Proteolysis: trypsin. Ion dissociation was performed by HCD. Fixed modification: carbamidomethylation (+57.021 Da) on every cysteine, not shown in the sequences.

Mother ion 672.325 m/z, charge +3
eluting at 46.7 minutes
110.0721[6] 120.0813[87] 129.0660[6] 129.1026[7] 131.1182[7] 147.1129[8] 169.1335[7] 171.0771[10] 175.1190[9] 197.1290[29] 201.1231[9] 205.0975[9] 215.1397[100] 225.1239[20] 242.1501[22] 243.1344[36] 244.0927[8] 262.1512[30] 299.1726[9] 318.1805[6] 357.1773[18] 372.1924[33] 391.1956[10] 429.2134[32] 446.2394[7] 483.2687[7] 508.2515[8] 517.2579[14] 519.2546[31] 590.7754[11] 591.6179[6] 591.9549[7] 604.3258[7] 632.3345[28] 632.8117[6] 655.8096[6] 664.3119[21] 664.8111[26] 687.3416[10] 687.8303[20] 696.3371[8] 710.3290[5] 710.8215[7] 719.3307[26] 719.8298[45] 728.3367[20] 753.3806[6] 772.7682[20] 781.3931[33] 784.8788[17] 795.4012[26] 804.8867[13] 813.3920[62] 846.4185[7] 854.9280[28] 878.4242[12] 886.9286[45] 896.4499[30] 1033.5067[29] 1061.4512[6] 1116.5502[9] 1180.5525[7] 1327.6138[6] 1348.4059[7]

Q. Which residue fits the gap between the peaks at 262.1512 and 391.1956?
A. The gap amounts to 129.0444; the matching residue is glutamate (E) at residue mass 129.0426.

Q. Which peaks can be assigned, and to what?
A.
215.1397 a(2)
120.0813 imm F
813.3920 y(13)^2
719.8298 y(11)-NH3^2
886.9286 y(14)^2
243.1344 b(2)
781.3931 y(13)-CH4SO^2
372.1924 b(3)-H2O
429.2134 b(4)-H2O
519.2546 y(4)
262.1512 y(2)
896.4499 y(7)
1033.5067 y(8)
632.3345 y(5)
854.9280 y(14)-CH4SO^2
664.8111 y(10)^2 M+1
795.4012 y(6)
719.3307 y(11)-H2O^2
242.1501 int. LQ
664.3119 y(10)^2
728.3367 y(11)^2
225.1239 b(2)-H2O
784.8788 y(12)^2
517.2579 y(8)^2
804.8867 y(13)-NH3^2
590.7754 y(9)^2
391.1956 y(3)
205.0975 int. FG
299.1726 int. GLQ
1116.5502 y(9)-CH4SO
175.1190 y(1)
508.2515 y(8)-H2O^2
696.3371 y(11)-CH4SO^2
591.9549 y(14)^3 M+1
1180.5525 y(9)
446.2394 int. FGLQ
591.6179 y(14)^3
110.0721 imm H
1327.6138 y(10)
318.1805 int. LFG

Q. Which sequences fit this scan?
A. ELFGLQFM(ox)HTYIQESR (confidence 99%)